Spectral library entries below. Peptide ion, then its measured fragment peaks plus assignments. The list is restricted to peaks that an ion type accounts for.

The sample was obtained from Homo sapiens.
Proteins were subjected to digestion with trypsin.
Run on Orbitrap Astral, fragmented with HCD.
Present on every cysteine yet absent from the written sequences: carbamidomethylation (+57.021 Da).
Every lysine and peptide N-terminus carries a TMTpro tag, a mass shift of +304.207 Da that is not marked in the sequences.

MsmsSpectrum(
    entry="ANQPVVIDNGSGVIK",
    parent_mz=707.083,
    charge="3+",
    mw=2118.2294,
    peak_list=[(287.10,9.0,"int(DNG)"),(305.22,12.9,"whole tag"),(451.32,78.9,"y1"),(490.30,27.2,"b2"),(564.41,36.1,"y2"),(590.36,9.7,"a3"),(618.35,100.0,"b3"),(663.47,8.0,"y3"),(720.49,11.9,"y4"),(786.48,9.5,"a5"),(807.52,20.3,"y5"),(814.48,24.8,"b5"),(864.55,21.0,"y6"),(913.54,36.9,"b6")]
)
Match confidence: 99%

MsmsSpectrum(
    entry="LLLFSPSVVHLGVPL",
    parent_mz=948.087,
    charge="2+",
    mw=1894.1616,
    peak_list=[(110.07,100.0,"imm. H"),(120.08,22.2,"imm. F"),(229.16,42.0,"y2"),(383.23,17.4,"int(PSVV)"),(390.30,28.5,"a1"),(531.38,37.7,"b2"),(644.46,21.9,"b3"),(699.42,27.0,"b10²⁺"),(791.54,13.6,"b4"),(878.58,15.7,"b5"),(1161.72,22.3,"b8"),(1260.80,57.8,"b9")]
)
Match confidence: 98%